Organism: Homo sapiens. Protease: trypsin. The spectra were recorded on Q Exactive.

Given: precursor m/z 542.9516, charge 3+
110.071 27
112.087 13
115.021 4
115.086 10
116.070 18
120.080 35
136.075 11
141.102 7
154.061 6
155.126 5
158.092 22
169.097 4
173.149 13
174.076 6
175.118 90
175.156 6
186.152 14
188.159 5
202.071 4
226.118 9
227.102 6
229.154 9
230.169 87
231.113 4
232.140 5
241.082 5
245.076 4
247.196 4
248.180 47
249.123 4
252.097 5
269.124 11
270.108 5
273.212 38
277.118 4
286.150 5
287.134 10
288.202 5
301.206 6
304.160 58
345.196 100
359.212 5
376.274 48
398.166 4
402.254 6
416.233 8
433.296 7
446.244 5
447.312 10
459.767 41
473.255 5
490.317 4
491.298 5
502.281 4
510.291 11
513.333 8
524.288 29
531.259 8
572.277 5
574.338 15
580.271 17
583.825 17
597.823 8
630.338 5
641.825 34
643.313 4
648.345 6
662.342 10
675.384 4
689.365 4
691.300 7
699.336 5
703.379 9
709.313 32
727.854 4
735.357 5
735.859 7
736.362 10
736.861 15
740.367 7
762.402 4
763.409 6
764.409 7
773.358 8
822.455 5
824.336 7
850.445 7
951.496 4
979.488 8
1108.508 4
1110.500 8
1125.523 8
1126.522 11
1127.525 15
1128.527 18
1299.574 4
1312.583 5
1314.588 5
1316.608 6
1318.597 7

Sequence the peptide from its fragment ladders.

A neutral mass of 1625.833 Da follows from the precursor at m/z 542.9516 with charge 3+.

y series read C-terminus first; origin at water plus a proton (19.018):
y1 175.118: +156.100 = R
y2 304.160: +129.042 = E
y4 580.271: +276.111 = a gap (could be E + F, in either order)
y5 709.313: +129.042 = E
y6 824.336: +115.023 = D
MH+ exceeds the last y ion by 802.50, corresponding to an unassigned stretch

b ladder, read from the N-terminal end, beginning with a proton (1.007):
b1 345.196: +344.189 = maybe D, after taking off the terminal +229.16
b2 446.244: +101.048 = T

b 446.244 plus y 824.336 differs from the neutral mass plus two protons by 357.27 = K(+229.16)

What the steps support is (344.189 Da)TK[TMT6plex]DE(276.111 Da)ER; they leave the rest open.

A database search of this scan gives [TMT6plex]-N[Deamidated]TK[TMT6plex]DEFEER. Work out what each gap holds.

344.189 = [TMT6plex]-N[Deamidated] (calculated 344.190)
276.111 = FE (calculated 276.111)
Whole peptide: calculated 1625.830 Da, measured 1625.833.

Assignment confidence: 99%
Peak assignments: y1 = 175.118, y2 = 304.160, y4 = 580.271, y5 = 709.313, y6 = 824.336, y8++ = 641.825, b1 = 345.196, b2 = 446.244, b3++ = 402.254, b4++ = 459.767, b5++ = 524.288, b6++ = 597.823, b7++ = 662.342, y1-NH3 = 158.092, y2-H2O = 286.150, y2-NH3 = 287.134, y5-H2O = 691.300, int. TK[TMT6plex]D = 574.338, int. TK[TMT6plex]DE = 703.379, imm R-NH3 = 112.087, imm F = 120.080, cleaved tag = 230.169